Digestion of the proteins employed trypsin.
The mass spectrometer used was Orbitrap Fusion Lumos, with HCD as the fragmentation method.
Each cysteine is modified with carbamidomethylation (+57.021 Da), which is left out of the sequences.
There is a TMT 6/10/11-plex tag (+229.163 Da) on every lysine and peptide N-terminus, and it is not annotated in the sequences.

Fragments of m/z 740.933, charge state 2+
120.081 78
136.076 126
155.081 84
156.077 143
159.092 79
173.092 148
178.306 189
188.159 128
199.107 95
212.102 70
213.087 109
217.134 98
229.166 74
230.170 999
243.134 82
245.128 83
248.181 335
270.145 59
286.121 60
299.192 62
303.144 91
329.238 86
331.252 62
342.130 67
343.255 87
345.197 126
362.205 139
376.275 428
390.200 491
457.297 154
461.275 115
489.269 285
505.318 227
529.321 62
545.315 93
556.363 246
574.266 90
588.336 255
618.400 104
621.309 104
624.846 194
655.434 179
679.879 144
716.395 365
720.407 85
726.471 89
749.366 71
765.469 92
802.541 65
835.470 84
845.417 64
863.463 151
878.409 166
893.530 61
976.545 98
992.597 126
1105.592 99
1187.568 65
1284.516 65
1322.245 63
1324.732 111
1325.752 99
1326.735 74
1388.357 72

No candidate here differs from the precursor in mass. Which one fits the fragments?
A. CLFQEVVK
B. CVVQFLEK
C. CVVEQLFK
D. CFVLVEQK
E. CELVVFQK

Final answer: B, CVVQFLEK. Counting the matched b and y ions gives 3 for A, 13 for B, 7 for C, 3 for D and 3 for E.

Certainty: 0.99
Fragment annotation:
y1	376.275
y2	505.318
y3	618.400
y4	765.469
y5	893.530
y6	992.597
b1	390.200
b2	489.269
b3	588.336
b4	716.395
b5	863.463
b6	976.545
b7	1105.592
a1	362.205
a2	461.275
a5	835.470
imm F	120.081
whole tag	230.170